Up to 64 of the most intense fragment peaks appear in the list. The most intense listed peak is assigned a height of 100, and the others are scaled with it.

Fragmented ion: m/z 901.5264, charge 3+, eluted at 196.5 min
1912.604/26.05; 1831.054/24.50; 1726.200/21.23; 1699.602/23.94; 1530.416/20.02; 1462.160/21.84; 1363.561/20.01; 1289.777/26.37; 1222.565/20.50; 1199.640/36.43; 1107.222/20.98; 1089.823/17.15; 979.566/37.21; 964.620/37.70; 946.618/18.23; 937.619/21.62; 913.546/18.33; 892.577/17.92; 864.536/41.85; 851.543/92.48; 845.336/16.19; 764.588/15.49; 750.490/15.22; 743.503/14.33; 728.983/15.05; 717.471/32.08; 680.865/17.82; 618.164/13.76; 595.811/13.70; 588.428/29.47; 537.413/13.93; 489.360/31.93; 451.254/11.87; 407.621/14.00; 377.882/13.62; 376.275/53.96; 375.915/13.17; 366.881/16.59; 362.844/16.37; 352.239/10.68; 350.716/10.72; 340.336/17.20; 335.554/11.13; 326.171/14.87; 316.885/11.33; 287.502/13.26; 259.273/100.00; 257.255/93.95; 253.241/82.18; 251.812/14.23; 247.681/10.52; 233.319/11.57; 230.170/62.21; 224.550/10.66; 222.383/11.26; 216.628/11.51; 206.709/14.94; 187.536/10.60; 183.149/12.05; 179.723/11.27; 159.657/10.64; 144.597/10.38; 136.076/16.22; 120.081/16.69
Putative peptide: [+229.1629]-K[+229.1629]YTIPIDTLGYDFEVLK[+229.1629], 0.99
Mods: a TMT 6/10/11-plex tag on the N-terminus, a TMT 6/10/11-plex tag on K1 and a TMT 6/10/11-plex tag on K17
Chemical formula: C120[13C]12H207N22[15N]3O34
Theoretical neutral mass: 2701.5551 Da
Error: +0.8 ppm
Explained intensity: 37%
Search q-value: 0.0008
Species: Mytilus galloprovincialis
Peak annotations: b_3 at 851.543, cleaved tag at 230.170, y_1 at 376.275, y_5 at 864.536, b_4 at 964.620, y_6 at 979.566, y_8 at 1199.640, y_4 at 717.471, y_2 at 489.360, y_3 at 588.428, b_7 at 1289.777, b_4-H2O at 946.618, Imm-F at 120.081, Imm-Y at 136.076, b_2 at 750.490, int(PID) at 326.171

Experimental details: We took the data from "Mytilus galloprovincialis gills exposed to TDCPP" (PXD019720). The sample originates from Mytilus galloprovincialis. Experimental condition: run type: fraction series; material: gills; mixed conditions: control, solvent control (acetone) and TDCPP 10 µg/L at 7 and 28 days; extract: high pH reversed-phase peptide fraction; fraction: fraction 6. Proteolysis was carried out with trypsin. Source instrument: LTQ Orbitrap Elite.